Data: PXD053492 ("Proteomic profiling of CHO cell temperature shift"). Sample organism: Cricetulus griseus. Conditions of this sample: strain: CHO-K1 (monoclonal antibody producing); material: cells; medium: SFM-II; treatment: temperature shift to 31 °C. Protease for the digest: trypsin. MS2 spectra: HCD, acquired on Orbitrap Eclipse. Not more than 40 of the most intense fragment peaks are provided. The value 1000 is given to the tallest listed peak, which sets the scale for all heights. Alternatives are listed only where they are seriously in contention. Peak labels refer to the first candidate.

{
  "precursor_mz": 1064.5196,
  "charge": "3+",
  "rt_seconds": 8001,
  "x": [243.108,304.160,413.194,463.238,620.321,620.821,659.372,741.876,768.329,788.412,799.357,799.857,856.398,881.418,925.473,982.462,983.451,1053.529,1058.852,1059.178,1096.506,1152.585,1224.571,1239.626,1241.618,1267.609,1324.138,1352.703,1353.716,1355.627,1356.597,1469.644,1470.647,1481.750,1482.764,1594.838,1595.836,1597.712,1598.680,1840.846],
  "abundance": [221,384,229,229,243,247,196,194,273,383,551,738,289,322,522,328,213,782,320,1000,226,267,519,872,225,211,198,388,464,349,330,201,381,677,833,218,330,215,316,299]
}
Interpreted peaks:
243.108: int. NQ
304.160: y2
413.194: b3
463.238: y7(2+)
620.321: y10(2+)
620.821: y10(2+) iso1
659.372: y5
768.329: b6
788.412: y6
799.357: b13(2+)
799.857: b13(2+) iso1
881.418: b7
925.473: y7
982.462: b8
1053.529: y8
1058.852: prec-17(3+)
1059.178: prec-17(3+) iso1
1096.506: b9
1152.585: y9
1224.571: b10
1239.626: y10
1352.703: y11
1353.716: y11 iso1
1469.644: b12
1481.750: y12
1482.764: y12 iso1
1594.838: y13
1595.836: y13 iso1
1597.712: b13
Leading candidate: C(pyrocam)LRPEELTNQMNQIEISVQHELLEER - likely, 70%
Precursor neutral mass: 3190.537 Da